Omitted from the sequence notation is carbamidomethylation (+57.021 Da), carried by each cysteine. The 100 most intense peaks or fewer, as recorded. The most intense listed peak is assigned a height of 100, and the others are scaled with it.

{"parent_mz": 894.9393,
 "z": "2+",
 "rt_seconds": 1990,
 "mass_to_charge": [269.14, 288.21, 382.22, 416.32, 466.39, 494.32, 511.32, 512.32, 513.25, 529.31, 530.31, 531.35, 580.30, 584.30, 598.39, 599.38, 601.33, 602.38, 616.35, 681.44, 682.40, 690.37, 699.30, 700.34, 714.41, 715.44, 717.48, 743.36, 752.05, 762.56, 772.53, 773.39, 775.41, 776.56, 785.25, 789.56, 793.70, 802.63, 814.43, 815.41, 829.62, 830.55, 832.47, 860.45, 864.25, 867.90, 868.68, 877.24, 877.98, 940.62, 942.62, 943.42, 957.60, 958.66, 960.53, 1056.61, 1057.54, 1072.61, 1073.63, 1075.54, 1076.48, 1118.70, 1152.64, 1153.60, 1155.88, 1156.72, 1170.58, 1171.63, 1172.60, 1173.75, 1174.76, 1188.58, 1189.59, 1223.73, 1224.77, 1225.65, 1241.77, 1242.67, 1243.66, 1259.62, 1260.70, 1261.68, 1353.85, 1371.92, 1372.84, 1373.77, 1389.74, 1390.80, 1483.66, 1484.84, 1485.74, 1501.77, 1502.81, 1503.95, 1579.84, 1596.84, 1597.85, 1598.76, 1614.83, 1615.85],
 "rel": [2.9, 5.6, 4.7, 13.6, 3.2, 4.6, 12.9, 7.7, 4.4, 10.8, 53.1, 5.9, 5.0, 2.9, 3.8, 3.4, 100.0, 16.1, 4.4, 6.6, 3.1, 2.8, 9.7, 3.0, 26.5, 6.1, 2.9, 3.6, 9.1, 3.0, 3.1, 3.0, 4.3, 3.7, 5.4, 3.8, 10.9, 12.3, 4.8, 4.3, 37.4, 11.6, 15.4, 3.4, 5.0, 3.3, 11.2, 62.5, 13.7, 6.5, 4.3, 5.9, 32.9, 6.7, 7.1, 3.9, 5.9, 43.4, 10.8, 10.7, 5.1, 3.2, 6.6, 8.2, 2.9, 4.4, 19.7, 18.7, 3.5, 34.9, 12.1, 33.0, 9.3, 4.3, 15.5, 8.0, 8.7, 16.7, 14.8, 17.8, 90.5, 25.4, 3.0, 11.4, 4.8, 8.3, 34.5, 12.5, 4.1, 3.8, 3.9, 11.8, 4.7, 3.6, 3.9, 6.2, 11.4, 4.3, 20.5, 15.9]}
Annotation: y2 +IR (288.21) | y3 +Q (416.32) | y4 +N (530.31) | y5 +A (601.33) | y6 +I (714.41) | y7 +D (829.62) | y8 +Q (957.60) | y9 +D (1072.61) | y10 +T (1173.75) | y11 +S (1260.70) | y12 +E (1389.74) | y13(2+) +L (752.05) | y14(2+) +T (802.63) | b5 (529.31) | b6 +S (616.35) | b7 +T (717.48) | b8 +D (832.47) | b9 +Q (960.53) | b10 +D (1075.54) | b11 +I (1188.58) | b12 +A (1259.62) | b13 +N (1373.77) | b14 +Q (1501.77) | b15 +I (1614.83) | y5-17 (584.30) | y8-17 (940.62) | y10-17 (1156.72) | y13-17 (1485.74) | y14-18(2+) (793.70) | b3-18 (269.14) | b4-18 (382.22) | b5-18 (511.32) | b6-18 (598.39) | b7-18 (699.30) | b8-18 (814.43) | b9-18 (942.62) | b9-17 (943.42) | b10-18 (1057.54) | b11-18 (1170.58) | b14-18 (1483.66) | b15-18 (1596.84) | b15-17 (1597.85) | y11-18 or b12-17 (1242.67) | y4 13C (531.35) | y5 13C (602.38) | y6 13C (715.44) | y7 13C (830.55) | y8 13C (958.66) | y9 13C (1073.63) | b10 13C (1076.48) | y10 13C (1174.76) | b11 13C (1189.59) | y11 13C (1261.68) | y12 13C (1390.80) | b15-17 13C (1598.76) | b15 13C (1615.85)
Likeliest peptide: ANTLESTDQDIANQIR
Confidence in the match: 0.99
Alternative assignments: none close
Mods: none; Chemical formula: C72H121N23O30; Precursor mass error: -0.5 ppm; Explained intensity: 75%; Bonds covered: 14 of 15; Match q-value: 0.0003; Species: Bacillus subtilis; Precursor neutral mass: 1787.864 Da; Specificity: one end was not made by the enzyme; Residues whose order the peaks leave open: A1-N2

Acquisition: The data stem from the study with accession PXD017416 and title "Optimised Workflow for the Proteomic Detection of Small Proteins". Sample source (organism): Bacillus subtilis subsp. subtilis str. 168. Enzyme: trypsin. Fragmentation: CID. Fragments were measured at unit resolution, so match them within 0.5 m/z.